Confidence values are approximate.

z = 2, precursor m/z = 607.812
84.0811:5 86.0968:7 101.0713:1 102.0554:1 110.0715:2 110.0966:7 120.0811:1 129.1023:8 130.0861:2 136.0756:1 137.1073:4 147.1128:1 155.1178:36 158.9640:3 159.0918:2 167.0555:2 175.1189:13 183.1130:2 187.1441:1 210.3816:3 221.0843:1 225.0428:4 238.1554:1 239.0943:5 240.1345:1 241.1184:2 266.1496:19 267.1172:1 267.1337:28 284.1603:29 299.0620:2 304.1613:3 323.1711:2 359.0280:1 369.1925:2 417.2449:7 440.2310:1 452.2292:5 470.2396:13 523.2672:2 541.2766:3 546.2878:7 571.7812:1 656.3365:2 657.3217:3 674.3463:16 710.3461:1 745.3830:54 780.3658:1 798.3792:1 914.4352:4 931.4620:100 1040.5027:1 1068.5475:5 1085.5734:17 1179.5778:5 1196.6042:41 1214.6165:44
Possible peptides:
#1 [Delta:H(2)C(2)]-EKWAQELER, 65%
#2 anything else, 35%
Precursor neutral mass: 1213.609 Da
Annotation:
84.0811 immonium K-NH3
86.0968 immonium L/I
101.0713 immonium Q
102.0554 immonium E
159.0918 immonium W
175.1189 y1
266.1496 b2-H2O
267.1337 b2-NH3
284.1603 b2
304.1613 y2
417.2449 y3
452.2292 b3-H2O
470.2396 b3
523.2672 b4-H2O
541.2766 b4
546.2878 y4
656.3365 y5-H2O
657.3217 y5-NH3
674.3463 y5
745.3830 y6
780.3658 b6-H2O
798.3792 b6
914.4352 y7-NH3
931.4620 y7
1040.5027 b8
1214.6165 parent

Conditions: Sample organism: Nitrososphaera viennensis EN76. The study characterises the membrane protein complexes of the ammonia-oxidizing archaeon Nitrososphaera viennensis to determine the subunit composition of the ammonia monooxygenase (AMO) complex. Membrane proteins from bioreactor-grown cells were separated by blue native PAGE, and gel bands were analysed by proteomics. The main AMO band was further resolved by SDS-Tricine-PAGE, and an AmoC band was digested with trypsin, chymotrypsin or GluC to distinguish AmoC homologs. Recorded for this sample: strain: EN76; material: membrane fraction; medium: freshwater medium with ammonium chloride and pyruvate; setting: continuous bioreactor culture; extract: n-dodecyl-beta-D-maltoside solubilised membrane proteins, gel bands. For digestion, trypsin was used. Which instrument? Q Exactive HF. Fragment peaks have been charge-reduced to 1+ wherever their charge could be determined.